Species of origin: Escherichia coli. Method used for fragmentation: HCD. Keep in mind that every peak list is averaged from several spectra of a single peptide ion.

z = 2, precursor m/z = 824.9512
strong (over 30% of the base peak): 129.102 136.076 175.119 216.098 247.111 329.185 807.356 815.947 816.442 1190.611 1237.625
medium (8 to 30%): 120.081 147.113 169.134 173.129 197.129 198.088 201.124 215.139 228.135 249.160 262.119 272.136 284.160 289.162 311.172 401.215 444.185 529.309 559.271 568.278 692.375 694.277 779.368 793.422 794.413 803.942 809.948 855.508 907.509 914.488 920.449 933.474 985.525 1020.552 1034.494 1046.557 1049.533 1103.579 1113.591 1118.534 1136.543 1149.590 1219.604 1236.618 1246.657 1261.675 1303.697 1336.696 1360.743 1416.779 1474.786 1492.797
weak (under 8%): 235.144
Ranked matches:
- SQILSGIRQFMVNR	confident, 99%
PTMs: none | Molecular formula: C71H121N23O20S | Theoretical neutral mass: 1647.8879 Da | Share of listed intensity explained: 44%
Assignments:
immonium F 120.081
internal-LS-CO 173.129
y1 175.119
b2-H2O 198.088
internal-LS 201.124
b2 216.098
y2-NH3 272.136
y2 289.162
b3-H2O 311.172
b3 329.185
parent-H2O++ 815.947
parent-NH3++ 816.442
b8 855.508
y7-NH3 933.474
y8-NH3 1046.557
y9-NH3 1103.579
y10-NH3 1190.611
b11 1261.675
y11-NH3 1303.697
b12 1360.743
y12-NH3 1416.779
b13 1474.786